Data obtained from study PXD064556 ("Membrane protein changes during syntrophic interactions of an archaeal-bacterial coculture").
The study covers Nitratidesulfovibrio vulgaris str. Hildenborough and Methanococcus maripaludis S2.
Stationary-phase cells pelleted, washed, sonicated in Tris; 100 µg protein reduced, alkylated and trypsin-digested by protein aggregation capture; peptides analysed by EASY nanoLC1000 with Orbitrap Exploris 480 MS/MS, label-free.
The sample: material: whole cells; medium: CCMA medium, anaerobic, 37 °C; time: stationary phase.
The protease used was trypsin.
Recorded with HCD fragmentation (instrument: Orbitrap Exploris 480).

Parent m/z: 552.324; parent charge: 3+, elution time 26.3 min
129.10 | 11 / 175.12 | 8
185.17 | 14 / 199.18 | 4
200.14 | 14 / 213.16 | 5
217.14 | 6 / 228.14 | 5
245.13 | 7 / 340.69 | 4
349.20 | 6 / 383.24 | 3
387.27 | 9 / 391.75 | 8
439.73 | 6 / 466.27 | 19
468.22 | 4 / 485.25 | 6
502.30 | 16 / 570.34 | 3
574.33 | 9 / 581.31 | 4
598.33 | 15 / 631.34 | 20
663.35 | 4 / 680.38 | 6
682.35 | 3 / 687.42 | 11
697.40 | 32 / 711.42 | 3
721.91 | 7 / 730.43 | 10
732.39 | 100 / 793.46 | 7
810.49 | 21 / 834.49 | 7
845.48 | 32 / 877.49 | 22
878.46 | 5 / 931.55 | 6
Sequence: VIKNAGNIITEDVIR
Confidence: 0.99
Formula: C72H127N21O23; Calculated mass: 1653.9414 Da; Matched intensity: 63%; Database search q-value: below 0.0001; Residues whose order the peaks leave open: V1-I2, K3-N7, V13-I14
Ion assignments:
129.10 | 11 [?] / 175.12 | 8 [y1+]
185.17 | 14 [a2+] / 199.18 | 4 [?]
200.14 | 14 [internal NI-CO] / 213.16 | 5 [b2+]
217.14 | 6 [?] / 228.14 | 5 [internal NI]
245.13 | 7 [?] / 340.69 | 4 [b7-NH3++]
349.20 | 6 [b7++] / 383.24 | 3 [?]
387.27 | 9 [y3+] / 391.75 | 8 [?]
439.73 | 6 [?] / 466.27 | 19 [?]
468.22 | 4 [?] / 485.25 | 6 [?]
502.30 | 16 [y4+] / 570.34 | 3 [?]
574.33 | 9 [?] / 581.31 | 4 [?]
598.33 | 15 [?] / 631.34 | 20 [y5+]
663.35 | 4 [?] / 680.38 | 6 [b7-NH3+]
682.35 | 3 [?] / 687.42 | 11 [?]
697.40 | 32 [b7+] / 711.42 | 3 [?]
721.91 | 7 [y13++] / 730.43 | 10 [?]
732.39 | 100 [y6+] / 793.46 | 7 [b8-NH3+]
810.49 | 21 [b8+] / 834.49 | 7 [?]
845.48 | 32 [y7+] / 877.49 | 22 [?]
878.46 | 5 [?] / 931.55 | 6 [?]